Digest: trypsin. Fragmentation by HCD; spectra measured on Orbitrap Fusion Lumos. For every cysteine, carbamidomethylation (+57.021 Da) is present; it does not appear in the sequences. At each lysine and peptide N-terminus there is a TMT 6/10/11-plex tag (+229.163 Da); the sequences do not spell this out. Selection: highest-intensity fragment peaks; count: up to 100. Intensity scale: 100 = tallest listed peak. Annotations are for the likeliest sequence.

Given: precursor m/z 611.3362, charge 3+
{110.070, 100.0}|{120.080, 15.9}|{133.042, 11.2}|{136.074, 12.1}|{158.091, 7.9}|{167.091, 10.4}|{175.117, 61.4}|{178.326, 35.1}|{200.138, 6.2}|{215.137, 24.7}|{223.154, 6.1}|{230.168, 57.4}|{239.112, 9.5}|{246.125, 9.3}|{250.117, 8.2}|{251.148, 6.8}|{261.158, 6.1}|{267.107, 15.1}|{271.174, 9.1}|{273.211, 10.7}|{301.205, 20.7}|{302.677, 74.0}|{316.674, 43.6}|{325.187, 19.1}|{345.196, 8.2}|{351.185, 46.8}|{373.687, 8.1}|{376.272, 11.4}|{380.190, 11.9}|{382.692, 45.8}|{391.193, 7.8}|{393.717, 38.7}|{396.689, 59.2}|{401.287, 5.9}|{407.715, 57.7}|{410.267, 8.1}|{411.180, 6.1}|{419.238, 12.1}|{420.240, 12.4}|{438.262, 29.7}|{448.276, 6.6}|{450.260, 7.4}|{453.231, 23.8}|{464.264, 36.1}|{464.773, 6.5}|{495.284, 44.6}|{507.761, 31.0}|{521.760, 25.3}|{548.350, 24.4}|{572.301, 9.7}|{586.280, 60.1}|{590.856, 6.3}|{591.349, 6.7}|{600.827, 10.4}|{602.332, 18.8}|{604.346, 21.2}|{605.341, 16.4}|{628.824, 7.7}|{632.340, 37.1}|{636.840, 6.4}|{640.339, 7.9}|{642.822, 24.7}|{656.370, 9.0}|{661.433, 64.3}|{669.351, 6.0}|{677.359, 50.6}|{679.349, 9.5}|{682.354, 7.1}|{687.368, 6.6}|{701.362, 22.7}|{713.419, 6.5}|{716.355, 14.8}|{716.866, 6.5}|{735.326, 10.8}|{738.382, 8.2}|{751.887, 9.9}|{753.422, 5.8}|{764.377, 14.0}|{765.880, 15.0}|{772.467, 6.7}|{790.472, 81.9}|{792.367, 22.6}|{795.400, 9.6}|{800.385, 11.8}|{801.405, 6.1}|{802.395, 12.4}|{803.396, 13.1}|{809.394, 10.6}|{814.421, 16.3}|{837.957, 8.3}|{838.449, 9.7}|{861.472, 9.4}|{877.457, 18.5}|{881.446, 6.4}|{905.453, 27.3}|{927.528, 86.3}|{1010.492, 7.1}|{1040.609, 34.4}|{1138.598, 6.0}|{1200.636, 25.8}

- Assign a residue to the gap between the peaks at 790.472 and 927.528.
  The two peaks differ by 137.056; this matches histidine (H), residue mass 137.059.

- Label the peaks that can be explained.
  Imm-H (110.070); Imm-F (120.080); Imm-C(cam) (133.042); y(1)-17 (158.091); y(1) (175.117); int(LH-28) (223.154); whole tag (230.168); int(HE-28) (239.112); int(LH) (251.148); int(IF) (261.158); int(HE) (267.107); y(2)-17 (271.174); a(1) (273.211); b(1) (301.205); b(4)(2+) (316.674); int(LHE) (380.190); b(5)(2+) (396.689); y(3) (401.287); a(2) (410.267); int(HCL) (411.180); b(2) (438.262); b(6)(2+) (453.231); b(3) (495.284); b(7)(2+) (521.760); y(4) (548.350); b(8)(2+) (586.280); y(9)(2+) (600.827); a(4) (604.346); b(4) (632.340); b(9)(2+) (642.822); y(5) (661.433); y(10)(2+) (669.351); b(10)(2+) (716.355); a(5) (764.377); y(6)-18 (772.467); y(6) (790.472); b(5) (792.367); a(6) (877.457); b(6) (905.453); y(7) (927.528); y(8) (1040.609); y(9) (1200.636)

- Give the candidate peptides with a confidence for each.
  AHGHCLHEIFLLR
Certainty: confident

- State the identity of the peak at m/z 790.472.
  The ion at m/z 790.472 is y(6), corresponding to the last 6 residues (EIFLLR), charge 1+.

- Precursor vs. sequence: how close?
  m/z calculated: 611.3366. Resulting error: -0.6 ppm.

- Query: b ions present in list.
  b1, b2, b3, b4, b5, b6, b7, b8, b9 and b10.